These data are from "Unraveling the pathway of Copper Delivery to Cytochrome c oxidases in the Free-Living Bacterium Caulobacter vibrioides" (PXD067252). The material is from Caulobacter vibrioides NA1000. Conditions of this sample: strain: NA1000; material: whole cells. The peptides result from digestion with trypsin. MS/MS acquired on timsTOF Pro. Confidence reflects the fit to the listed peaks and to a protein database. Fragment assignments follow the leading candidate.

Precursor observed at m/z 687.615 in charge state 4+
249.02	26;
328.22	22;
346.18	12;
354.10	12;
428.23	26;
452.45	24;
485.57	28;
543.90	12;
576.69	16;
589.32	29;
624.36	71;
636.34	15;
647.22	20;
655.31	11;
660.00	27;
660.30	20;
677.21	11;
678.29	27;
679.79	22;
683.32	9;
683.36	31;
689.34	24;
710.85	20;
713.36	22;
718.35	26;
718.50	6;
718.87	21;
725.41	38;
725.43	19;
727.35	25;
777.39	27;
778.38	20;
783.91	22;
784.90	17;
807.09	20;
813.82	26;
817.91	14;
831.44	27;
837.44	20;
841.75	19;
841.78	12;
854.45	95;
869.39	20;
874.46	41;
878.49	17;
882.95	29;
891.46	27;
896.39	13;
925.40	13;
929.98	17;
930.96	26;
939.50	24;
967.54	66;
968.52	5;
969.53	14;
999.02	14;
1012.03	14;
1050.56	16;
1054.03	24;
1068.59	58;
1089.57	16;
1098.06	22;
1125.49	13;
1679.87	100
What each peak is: [(624.36, "y6"), (725.41, "y7"), (854.45, "y8"), (967.54, "y9"), (1068.59, "y10"), (807.09, "y23³⁺"), (727.35, "b14²⁺"), (1679.87, "b16"), (1012.03, "b19²⁺"), (1098.06, "b21²⁺"), (1050.56, "y10-H2O"), (778.38, "b8-H2O"), (718.35, "b14-H2O²⁺"), (831.44, "b16-H2O²⁺"), (1054.03, "b20-NH3²⁺"), (1089.57, "b21-NH3²⁺"), (683.36, "p-NH3⁴⁺"), (328.22, "int. TII")]
Hits:
#1 KVTGSDAHDRVDATIITLETAVHAAR: fairly high, 90%
Chemical formula: C116H195N37O40
Cleavages seen: 8 of 25
Measured neutral mass: 2746.431 Da
Order not shown by the fragments: K1-T3, G4-T14, V22-R26